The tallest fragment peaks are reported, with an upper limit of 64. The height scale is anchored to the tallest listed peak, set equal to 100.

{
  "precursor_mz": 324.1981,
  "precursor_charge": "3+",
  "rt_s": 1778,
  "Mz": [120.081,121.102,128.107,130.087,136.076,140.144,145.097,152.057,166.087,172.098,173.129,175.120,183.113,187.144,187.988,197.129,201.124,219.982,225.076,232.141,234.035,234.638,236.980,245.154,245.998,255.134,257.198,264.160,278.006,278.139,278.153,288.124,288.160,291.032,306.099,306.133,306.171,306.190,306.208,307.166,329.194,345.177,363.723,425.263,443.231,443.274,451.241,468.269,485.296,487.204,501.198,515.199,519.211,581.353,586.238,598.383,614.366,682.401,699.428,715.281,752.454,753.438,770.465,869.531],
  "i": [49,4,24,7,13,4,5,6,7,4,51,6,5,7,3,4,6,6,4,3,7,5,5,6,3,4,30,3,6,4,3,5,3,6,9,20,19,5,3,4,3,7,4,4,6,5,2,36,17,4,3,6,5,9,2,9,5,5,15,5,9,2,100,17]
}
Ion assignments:
ion	m/z
y1	175.120
y2	232.141
y4	485.296
y5	598.383
y6	699.428
y7	770.465
y8	869.531
b2	201.124
y4-17	468.269
y4-17(2+)	234.638
y5-17	581.353
y6-17	682.401
y7-18	752.454
y7-17	753.438
b2-18	183.113
a2	173.129
Leading candidate: TVATLPRGR
Certainty: secure, 99%
Calculated monoisotopic mass: 969.5720 Da
Error: +0.5 ppm
Bonds covered: 7 of 8
Neutral mass: 969.572 Da
Residues the ladder does not order: P6-R7

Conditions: Material from Homo sapiens was analysed. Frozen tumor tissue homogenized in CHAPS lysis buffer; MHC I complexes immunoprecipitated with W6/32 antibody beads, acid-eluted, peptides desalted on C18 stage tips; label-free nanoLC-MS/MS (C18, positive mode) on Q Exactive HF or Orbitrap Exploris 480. Sample conditions: material: lung tumor tissue; clinical group: non-small cell lung carcinoma; extract: MHC class I immunoprecipitation (W6/32), eluted peptides. Protease: none.